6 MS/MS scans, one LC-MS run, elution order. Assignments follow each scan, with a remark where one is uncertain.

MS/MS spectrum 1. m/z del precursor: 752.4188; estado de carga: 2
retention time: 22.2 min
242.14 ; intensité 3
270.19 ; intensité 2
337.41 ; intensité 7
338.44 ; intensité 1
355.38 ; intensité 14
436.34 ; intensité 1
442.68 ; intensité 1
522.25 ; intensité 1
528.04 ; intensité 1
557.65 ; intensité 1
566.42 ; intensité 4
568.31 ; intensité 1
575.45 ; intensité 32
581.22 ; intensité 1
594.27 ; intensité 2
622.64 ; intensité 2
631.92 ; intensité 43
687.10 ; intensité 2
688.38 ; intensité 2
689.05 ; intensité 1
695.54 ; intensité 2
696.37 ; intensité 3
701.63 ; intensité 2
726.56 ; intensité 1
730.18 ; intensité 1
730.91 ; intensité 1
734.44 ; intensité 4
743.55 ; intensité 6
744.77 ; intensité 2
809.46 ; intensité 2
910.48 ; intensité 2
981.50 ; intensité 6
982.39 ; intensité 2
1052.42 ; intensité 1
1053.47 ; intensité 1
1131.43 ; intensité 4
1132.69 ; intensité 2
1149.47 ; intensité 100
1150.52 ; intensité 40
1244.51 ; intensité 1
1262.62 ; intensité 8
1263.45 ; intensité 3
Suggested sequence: LKIPAGTQTGTNFR
Confidence: 99%
Calculated monoisotopic mass: 1502.8205 Da; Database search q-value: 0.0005
Ion assignments:
mz,ion
594.27,y5
981.50,y9
1149.47,y11
575.45,y11++
1262.62,y12
631.92,y12++
696.37,y13++
242.14,b2
355.38,b3
809.46,b8
910.48,b9
1131.43,y11-H2O
566.42,y11-H2O++
337.41,b3-H2O
743.55,parent-H2O++
982.39,y9 isotope
1150.52,y11 isotope
1263.45,y12 isotope

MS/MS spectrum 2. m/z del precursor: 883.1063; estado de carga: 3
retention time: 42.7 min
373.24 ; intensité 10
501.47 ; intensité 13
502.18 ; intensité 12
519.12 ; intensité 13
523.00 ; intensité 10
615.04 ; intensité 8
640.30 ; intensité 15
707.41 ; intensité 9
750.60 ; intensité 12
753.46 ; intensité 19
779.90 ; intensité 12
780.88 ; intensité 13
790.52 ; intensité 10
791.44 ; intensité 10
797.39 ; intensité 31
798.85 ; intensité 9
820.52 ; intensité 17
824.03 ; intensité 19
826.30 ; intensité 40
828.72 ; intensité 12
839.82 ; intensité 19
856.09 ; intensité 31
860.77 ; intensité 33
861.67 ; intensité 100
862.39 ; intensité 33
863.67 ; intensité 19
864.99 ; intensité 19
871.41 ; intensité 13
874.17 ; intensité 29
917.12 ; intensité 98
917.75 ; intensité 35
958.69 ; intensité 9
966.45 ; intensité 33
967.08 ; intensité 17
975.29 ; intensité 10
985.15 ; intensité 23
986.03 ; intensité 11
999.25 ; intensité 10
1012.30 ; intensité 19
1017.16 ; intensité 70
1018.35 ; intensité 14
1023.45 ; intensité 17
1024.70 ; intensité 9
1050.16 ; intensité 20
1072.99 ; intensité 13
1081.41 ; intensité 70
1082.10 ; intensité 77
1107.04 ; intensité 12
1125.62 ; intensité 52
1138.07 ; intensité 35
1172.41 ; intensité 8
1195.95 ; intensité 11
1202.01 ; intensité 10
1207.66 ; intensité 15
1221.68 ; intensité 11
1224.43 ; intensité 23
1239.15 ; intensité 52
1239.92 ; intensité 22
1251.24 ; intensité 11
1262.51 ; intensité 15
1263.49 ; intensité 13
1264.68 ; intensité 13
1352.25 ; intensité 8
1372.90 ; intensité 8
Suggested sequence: GLSDIETVWM[Oxidation]SHGDKITEIPAGFK
Confidence: 99%
Calculated monoisotopic mass: 2646.3000 Da; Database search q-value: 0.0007
Ion assignments:
mz,ion
519.12,y5
862.39,y8
750.60,y14++
824.03,y15++
917.12,y16++
966.45,y17++
1017.16,y18++
1081.41,y19++
1138.07,y20++
1195.95,y21++
1239.15,y22++
373.24,b4
615.04,b6
1251.24,b23++
502.18,y5-NH3
797.39,b8-H2O or y21+++

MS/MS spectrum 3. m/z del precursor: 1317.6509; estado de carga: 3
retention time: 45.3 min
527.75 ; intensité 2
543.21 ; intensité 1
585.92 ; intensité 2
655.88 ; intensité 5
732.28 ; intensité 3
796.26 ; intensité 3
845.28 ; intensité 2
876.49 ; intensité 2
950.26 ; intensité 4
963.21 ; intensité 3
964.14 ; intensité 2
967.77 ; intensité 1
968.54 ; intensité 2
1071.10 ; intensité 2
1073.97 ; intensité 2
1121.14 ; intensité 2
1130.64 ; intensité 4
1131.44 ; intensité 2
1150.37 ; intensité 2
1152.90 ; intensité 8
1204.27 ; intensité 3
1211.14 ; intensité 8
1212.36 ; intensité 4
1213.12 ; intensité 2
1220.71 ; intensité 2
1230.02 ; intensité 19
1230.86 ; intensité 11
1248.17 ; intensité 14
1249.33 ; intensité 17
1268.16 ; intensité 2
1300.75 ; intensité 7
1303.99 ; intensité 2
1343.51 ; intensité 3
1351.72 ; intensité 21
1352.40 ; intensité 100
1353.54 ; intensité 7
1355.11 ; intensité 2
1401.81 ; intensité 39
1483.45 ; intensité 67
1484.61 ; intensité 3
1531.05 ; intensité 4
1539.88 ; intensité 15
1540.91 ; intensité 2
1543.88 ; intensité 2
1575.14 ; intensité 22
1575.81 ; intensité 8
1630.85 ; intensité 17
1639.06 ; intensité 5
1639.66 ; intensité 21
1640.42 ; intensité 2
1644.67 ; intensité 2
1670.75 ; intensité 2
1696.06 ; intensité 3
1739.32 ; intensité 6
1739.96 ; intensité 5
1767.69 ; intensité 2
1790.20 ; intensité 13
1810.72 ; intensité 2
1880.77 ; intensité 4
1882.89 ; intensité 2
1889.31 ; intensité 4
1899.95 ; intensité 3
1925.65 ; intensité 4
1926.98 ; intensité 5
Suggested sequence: DGSITSIQAIYVPADDYTDPAPATTFAHLDATTNLER
Confidence: 90%
Calculated monoisotopic mass: 3949.8858 Da; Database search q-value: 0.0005
Ion assignments:
mz,ion
1352.40,y25++
1401.81,y26++
1483.45,y27++
1539.88,y28++
1575.14,y29++
1639.66,y30++
1696.06,y31++
1739.32,y32++
1790.20,y33++
1767.69,b34++
1220.71,a12

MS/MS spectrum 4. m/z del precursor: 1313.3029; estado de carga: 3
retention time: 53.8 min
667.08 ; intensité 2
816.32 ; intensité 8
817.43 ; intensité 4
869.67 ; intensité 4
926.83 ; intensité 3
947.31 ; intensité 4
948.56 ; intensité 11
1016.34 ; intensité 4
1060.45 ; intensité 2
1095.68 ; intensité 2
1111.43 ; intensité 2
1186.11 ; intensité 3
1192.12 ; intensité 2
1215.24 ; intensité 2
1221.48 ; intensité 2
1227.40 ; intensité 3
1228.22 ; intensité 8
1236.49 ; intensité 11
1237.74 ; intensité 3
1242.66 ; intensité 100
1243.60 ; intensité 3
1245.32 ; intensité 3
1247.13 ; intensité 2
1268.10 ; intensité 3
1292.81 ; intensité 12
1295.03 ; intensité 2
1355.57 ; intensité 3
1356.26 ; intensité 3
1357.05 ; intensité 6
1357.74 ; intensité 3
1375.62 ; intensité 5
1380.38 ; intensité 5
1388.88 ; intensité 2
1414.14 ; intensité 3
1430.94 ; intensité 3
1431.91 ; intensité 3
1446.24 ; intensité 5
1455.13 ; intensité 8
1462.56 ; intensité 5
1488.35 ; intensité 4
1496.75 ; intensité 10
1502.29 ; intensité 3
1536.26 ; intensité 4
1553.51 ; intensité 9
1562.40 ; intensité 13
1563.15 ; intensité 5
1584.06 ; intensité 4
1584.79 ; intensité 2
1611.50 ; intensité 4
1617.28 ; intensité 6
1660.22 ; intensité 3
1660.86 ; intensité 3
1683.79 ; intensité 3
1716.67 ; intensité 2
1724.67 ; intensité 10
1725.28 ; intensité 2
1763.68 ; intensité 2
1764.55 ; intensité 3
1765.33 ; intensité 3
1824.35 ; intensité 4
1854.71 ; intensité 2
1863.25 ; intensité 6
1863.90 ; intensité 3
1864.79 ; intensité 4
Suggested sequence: TLPTPMMNIINGGSHADNSIDFQEFM[Oxidation]IMPVGAPTFK
Confidence: 65%
Other possibilities: TLPTPMMNIINGGSHADNSIDFQEFMIM[Oxidation]PVGAPTFK (prob. 20%)
The peaks do not settle the modification site.
Ion assignments under the best match:
mz,ion
816.32,y8
1060.45,y10
1864.79,b18
1228.22,b23++
1292.81,b24++
1553.51,b28-NH3++
817.43,y8 isotope

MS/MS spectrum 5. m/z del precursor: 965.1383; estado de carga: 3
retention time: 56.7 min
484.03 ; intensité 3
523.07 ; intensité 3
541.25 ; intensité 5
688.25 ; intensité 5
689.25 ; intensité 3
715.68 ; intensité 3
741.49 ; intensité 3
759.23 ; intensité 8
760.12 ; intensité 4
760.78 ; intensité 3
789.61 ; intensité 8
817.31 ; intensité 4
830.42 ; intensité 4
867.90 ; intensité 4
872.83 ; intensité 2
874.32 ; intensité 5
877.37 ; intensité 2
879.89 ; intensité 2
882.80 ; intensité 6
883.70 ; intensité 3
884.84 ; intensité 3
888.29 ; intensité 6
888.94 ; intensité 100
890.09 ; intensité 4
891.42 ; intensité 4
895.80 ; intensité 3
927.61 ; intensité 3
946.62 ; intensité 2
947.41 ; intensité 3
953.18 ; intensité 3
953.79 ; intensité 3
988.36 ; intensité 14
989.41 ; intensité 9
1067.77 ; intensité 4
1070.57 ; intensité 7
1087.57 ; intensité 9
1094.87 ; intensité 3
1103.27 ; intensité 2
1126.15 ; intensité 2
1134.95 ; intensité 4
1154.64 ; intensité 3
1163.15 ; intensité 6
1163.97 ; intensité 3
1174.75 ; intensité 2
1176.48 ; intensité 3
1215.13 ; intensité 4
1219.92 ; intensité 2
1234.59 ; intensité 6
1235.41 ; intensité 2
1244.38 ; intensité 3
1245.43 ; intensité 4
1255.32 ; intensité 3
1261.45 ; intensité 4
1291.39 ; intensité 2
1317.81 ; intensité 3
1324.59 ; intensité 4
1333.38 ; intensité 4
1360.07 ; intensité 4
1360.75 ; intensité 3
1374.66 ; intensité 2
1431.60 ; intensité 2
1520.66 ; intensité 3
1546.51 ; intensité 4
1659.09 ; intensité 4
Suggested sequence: NDPELGKYWASLGDLFVNDAFGTAHR
Confidence: 99%
Calculated monoisotopic mass: 2892.3831 Da; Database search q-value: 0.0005
Ion assignments:
mz,ion
541.25,y5
688.25,y6
759.23,y7
874.32,y8
988.36,y9
1087.57,y10
1234.59,y11
1070.57,y19++
1163.15,y21++
888.94,y24+++
1261.45,b11
1374.66,b12
1431.60,b13
830.42,b15++
1360.07,b25++
689.25,y6 isotope
760.12,y7 isotope
989.41,y9 isotope
1235.41,y11 isotope

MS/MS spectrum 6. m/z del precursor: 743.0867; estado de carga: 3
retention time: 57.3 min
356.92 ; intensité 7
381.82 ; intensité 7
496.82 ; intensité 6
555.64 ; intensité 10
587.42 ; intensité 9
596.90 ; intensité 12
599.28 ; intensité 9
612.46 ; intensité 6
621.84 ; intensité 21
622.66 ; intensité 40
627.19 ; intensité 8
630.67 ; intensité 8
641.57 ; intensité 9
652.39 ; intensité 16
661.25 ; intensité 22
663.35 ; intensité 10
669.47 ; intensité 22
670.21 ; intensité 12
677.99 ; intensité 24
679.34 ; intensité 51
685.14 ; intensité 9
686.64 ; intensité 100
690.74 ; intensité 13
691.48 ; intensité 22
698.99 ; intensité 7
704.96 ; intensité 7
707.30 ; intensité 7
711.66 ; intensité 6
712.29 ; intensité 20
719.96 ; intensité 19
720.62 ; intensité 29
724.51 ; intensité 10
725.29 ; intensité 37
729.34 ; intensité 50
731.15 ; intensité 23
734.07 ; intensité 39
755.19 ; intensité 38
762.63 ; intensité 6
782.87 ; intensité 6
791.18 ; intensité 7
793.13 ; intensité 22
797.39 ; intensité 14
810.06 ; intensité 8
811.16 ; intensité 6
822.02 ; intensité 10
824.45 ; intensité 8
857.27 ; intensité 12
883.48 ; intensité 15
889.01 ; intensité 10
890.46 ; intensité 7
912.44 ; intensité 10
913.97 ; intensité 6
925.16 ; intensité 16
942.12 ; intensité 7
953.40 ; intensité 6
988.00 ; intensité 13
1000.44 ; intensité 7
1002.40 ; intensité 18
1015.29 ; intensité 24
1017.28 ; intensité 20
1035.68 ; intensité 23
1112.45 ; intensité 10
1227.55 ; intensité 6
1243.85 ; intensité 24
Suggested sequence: GVPFIQIPTSLLAQVDSSIGGK
Confidence: 90%
Calculated monoisotopic mass: 2226.2260 Da; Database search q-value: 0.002
Ion assignments:
mz,ion
663.35,y7
762.63,y8
381.82,y8++
890.46,y9
913.97,y18++
988.00,y19++
755.19,b7
953.40,b9
669.47,b13++
782.87,b15++
679.34,y14-H2O++
724.51,b14-H2O++
824.45,a8

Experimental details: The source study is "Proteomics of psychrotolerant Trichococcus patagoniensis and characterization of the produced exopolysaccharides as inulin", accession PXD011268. The sample was sourced from Trichococcus patagoniensis. Recorded for this sample: strain: DSM 18806T; material: cells; treatment: growth at 30 °C; extract: French press lysate, in-gel tryptic digest; fraction: gel slice b. Proteolytic enzyme: trypsin. Mass spectrometer: LTQ Orbitrap. Fragmentation method: CID. The fragment scans are low resolution (about ±0.5 m/z).